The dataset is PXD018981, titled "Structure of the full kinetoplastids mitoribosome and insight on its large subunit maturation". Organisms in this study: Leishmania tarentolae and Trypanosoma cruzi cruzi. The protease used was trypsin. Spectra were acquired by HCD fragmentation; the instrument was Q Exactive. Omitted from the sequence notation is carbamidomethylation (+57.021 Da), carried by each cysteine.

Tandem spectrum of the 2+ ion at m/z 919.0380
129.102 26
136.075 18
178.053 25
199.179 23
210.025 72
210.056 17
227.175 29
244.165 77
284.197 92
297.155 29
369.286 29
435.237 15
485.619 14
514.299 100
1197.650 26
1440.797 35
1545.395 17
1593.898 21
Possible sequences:
1. LLGLPVVNHSIHAEIPK (0.90)
Elemental formula: C85H141N23O22 | Error: -0.4 ppm | Explained intensity: 45% | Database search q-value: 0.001 | From protein: Ribosomal protein L9 domain-containing protein (LtaPh_0802300, A0A640K9C0) | Position in protein: 164-180 | Taxon: Leishmania tarentolae | Order not fixed by the main ion series: P5-I15, P16-K17
Identified fragments: 244.17: y2, 1440.80: y13, 227.18: b2, 284.20: b3, 1593.90: b15, 129.10: y1-H2O, 199.18: a2